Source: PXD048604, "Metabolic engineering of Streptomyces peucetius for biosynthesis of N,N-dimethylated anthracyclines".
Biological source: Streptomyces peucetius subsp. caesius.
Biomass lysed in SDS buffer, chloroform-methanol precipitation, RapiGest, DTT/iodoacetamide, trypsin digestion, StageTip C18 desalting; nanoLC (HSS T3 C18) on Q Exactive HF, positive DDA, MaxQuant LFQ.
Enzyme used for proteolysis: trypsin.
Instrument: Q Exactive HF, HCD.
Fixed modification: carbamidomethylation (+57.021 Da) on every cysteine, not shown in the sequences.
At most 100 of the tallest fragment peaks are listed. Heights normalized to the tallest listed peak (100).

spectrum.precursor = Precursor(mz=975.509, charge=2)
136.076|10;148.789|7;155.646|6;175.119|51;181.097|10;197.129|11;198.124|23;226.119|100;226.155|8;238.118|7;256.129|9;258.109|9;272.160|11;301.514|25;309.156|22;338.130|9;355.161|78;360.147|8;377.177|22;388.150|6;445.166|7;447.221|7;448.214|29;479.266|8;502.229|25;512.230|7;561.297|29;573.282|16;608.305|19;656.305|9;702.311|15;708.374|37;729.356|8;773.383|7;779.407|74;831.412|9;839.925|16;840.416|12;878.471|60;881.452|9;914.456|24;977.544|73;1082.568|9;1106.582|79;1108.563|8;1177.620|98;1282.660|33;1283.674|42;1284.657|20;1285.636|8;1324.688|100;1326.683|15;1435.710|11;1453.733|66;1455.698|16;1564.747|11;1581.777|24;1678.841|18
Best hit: LGTPQEFAEVVAFLASDR (prob. 99%)
Chemical formula: C88H136N22O28
Share of listed intensity explained: 72%
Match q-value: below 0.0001
Observed mass: 1949.003 Da
Peak labels: 175.12 -> y1, 377.18 -> y3, 448.21 -> y4, 561.30 -> y5, 779.41 -> y7, 878.47 -> y8, 977.54 -> y9, 1106.58 -> y10, 1177.62 -> y11, 1324.69 -> y12, 1453.73 -> y13, 1581.78 -> y14, 1678.84 -> y15, 839.93 -> y15^2, 272.16 -> b3, 773.38 -> b7, 360.15 -> y3-NH3, 1435.71 -> y13-H2O, 831.41 -> y15-NH3^2, 608.31 -> b6-H2O, 198.12 -> PQ-CO internal, 226.12 -> PQ internal, 238.12 -> GTP-H2O internal, 256.13 -> GTP internal, 258.11 -> QE internal, 355.16 -> PQE internal, 447.22 -> FAEV internal, 502.23 -> PQEF internal, 702.31 -> PQEFAE internal